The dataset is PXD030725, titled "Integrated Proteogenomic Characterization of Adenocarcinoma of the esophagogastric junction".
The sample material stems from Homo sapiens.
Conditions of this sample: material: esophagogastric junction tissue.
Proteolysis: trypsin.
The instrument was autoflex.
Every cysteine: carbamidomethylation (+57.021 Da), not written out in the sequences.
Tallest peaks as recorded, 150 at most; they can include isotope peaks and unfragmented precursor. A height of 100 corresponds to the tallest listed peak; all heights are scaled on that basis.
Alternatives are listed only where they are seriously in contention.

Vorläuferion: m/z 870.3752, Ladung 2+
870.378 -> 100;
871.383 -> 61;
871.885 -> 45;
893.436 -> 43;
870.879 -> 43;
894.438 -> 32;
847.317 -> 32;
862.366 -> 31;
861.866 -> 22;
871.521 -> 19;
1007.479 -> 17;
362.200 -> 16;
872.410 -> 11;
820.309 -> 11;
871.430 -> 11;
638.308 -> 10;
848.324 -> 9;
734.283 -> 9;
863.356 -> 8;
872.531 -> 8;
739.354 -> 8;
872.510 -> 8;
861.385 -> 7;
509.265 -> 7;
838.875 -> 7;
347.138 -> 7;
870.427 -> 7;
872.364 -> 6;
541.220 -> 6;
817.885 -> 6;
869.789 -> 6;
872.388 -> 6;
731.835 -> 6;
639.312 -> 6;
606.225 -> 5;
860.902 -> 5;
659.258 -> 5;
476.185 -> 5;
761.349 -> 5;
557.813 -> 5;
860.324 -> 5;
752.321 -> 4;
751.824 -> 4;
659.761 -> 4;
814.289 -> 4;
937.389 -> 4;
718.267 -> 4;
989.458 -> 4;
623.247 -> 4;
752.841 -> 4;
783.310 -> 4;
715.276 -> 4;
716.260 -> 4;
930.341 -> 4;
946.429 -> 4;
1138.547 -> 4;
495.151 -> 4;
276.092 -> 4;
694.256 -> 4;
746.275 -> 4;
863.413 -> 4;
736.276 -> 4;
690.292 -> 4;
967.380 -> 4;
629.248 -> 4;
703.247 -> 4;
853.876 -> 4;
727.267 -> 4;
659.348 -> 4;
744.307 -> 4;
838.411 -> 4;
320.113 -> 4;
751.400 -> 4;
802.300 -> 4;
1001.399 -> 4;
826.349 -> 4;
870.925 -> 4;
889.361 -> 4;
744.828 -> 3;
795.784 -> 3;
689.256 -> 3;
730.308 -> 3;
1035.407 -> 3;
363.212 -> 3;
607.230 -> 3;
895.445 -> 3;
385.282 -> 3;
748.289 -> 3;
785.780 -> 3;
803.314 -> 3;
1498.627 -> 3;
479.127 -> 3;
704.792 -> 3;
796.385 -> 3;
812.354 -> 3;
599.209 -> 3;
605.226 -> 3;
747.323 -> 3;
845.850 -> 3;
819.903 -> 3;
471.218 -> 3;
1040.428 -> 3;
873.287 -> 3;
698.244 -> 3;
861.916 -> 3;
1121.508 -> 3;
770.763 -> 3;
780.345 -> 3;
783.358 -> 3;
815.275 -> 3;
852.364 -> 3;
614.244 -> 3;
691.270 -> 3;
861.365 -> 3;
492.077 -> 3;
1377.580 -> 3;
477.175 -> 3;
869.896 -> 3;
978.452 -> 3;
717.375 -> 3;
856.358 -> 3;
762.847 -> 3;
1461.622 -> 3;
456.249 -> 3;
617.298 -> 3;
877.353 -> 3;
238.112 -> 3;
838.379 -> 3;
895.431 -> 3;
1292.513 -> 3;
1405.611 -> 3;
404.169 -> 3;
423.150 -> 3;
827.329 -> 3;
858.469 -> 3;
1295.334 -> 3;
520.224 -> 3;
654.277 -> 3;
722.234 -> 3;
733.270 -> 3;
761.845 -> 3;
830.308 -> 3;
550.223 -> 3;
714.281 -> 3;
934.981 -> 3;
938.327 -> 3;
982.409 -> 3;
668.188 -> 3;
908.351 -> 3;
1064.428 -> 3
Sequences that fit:
* M[Oxidation]AQEEQNPGTEFTNK	99%
Mods: oxidation on M1 | Theoretical neutral mass: 1738.7468 Da | Mass error: -6.3 ppm | Protein match: Cytochrome P450 2S1 (CYP2S1, Q96SQ9) | Residues: 276-290 | Organism: Homo sapiens | Measured neutral mass: 1738.736 Da
Fragment assignments:
347.138,b3
362.200,y3
476.185,b4
509.265,y4
605.226,b5
638.308,y5
639.312,y5 isotope
715.276,b6-H2O
716.260,b6-NH3
733.270,b6
739.354,y6
752.841,y13-NH3^2+
761.349,y13^2+
761.845,y13^2+ isotope
796.385,y7
830.308,b7-NH3
838.379,parent-CH4SO^2+
847.317,b7
848.324,b7 isotope
861.385,parent-H2O^2+
861.866,parent-NH3^2+
862.366,parent-NH3^2+ isotope
870.378,parent^2+
870.879,parent^2+ isotope
871.383,parent^2+ 2nd isotope
871.885,parent^2+ 3rd isotope
893.436,y8
894.438,y8 isotope
895.445,y8 2nd isotope
989.458,y9-H2O
1001.399,b9
1007.479,y9
1461.622,b13-H2O